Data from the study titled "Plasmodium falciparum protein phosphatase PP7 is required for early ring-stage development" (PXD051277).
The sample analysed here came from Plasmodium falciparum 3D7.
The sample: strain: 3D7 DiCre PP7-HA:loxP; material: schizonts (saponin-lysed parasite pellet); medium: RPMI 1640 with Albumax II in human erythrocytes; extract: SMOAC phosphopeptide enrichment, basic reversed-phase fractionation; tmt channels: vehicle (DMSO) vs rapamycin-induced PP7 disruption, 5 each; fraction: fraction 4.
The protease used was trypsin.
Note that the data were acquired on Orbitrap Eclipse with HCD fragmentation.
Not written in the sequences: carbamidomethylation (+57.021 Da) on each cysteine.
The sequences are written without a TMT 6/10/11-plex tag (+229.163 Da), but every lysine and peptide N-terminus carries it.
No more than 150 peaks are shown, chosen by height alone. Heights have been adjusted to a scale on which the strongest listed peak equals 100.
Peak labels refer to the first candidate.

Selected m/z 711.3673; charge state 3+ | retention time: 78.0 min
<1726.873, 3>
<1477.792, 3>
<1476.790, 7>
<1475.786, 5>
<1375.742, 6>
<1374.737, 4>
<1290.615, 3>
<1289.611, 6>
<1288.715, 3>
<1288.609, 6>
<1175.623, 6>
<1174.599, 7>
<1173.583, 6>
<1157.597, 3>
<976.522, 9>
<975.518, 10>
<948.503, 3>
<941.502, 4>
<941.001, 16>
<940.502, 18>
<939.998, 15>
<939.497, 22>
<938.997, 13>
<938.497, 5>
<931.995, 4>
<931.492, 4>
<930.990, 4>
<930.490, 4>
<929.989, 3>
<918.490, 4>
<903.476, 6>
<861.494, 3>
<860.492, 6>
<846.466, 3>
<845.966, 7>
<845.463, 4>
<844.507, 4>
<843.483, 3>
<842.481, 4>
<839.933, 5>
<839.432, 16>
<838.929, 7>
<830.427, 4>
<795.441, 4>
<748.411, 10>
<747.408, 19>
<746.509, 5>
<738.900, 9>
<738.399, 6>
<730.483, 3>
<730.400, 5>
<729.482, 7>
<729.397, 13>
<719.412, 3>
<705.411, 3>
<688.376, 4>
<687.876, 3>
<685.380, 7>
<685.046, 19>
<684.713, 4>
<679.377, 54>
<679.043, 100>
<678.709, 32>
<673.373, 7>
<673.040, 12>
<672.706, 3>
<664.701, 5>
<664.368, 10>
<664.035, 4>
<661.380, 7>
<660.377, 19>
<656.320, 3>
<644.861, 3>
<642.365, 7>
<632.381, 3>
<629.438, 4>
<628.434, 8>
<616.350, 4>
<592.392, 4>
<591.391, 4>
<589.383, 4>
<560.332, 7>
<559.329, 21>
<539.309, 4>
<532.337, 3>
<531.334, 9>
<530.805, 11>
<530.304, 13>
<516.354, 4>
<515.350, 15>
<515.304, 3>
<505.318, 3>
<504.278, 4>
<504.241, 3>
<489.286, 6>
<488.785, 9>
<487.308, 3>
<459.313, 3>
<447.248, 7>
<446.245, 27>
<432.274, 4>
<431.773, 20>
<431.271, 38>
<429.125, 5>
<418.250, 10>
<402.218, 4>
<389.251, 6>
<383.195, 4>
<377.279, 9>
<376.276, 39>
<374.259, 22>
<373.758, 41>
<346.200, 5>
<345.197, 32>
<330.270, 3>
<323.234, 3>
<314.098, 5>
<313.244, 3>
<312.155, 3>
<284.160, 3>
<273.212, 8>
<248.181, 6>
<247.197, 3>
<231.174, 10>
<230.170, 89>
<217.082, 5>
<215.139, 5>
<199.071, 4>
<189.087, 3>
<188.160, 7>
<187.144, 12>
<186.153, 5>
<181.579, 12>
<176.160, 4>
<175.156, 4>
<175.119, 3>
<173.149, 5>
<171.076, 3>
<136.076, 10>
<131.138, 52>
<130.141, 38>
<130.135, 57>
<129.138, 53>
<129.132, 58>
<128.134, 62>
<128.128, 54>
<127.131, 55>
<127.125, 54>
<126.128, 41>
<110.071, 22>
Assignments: 376.276 = y1 +K, 323.234 = y3 2+ +LR, 746.509 = y4 +T, 373.758 = y4 2+, 431.271 = y5 2+ +D, 488.785 = y6 2+ +D, 345.197 = b1 +D, 446.245 = b2 +T, 559.329 = b3 +I, 660.377 = b4 +T, 747.408 = b5 +S, 860.492 = b6 +L, 975.518 = b7 +D, 515.350 = y2-NH3, 628.434 = y3-NH3, 729.482 = y4-NH3, 844.507 = y5-NH3, 530.304 = y7-H3PO4 2+, 1374.737 = y10-H3PO4, 687.876 = y10-H3PO4 2+, 1475.786 = y11-H3PO4, 738.399 = y11-H3PO4 2+, 845.463 = y13-H3PO4 2+, 642.365 = b4-H2O, 729.397 = b5-H2O, 842.481 = b6-H2O, 1173.583 = b9-H3PO4, 1288.609 = b10-H3PO4, 418.250 = a2, 531.334 = a3, 632.381 = a4, 719.412 = a5, 678.709 = prec-H3PO4 3+, 171.076 = internal TS-H2O, 187.144 = internal TI-CO, 189.087 = internal TS, 199.071 = internal DT-H2O, 215.139 = internal TI, 217.082 = internal DT, 230.170 = tag ion, 126.128 = reporter, 127.125 = reporter, 127.131 = reporter, 128.128 = reporter, 128.134 = reporter, 129.132 = reporter, 129.138 = reporter, 130.135 = reporter, 130.141 = reporter, 131.138 = reporter, 231.174 = tag ion isotope, 346.200 = b1 isotope, 374.259 = y4 2+ isotope, 377.279 = y1 isotope, 431.773 = y5 2+ isotope, 432.274 = y5 2+ 2nd isotope, 447.248 = b2 isotope, 489.286 = y6 2+ isotope, 516.354 = y2-NH3 isotope, 530.805 = y7-H3PO4 2+ isotope, 532.337 = a3 isotope, 560.332 = b3 isotope, 629.438 = y3-NH3 isotope, 661.380 = b4 isotope, 688.376 = y10-H3PO4 2+ isotope, 730.400 = b5-H2O isotope, 730.483 = y4-NH3 isotope, 738.900 = y11-H3PO4 2+ isotope, 748.411 = b5 isotope, 843.483 = b6-H2O isotope, 845.966 = y13-H3PO4 2+ isotope, 846.466 = y13-H3PO4 2+ 2nd isotope, 861.494 = b6 isotope, 976.522 = b7 isotope, 1289.611 = b10-H3PO4 isotope, 1290.615 = b10-H3PO4 2nd isotope, 1375.742 = y10-H3PO4 isotope, 1476.790 = y11-H3PO4 isotope, 1477.792 = y11-H3PO4 2nd isotope
Peptide call: DTITSLDT(+79.97)DDTLRK 0.99
Mods: phosphorylation on T8
Molecular formula: C81[13C]8H153N20[15N]2O35P
Theoretical neutral mass: 2131.0815 Da
Precursor error: -0.7 ppm
Intensity explained: 69%
Cleavages seen: 12 of 13
Order not fixed by the main ion series: L12-R13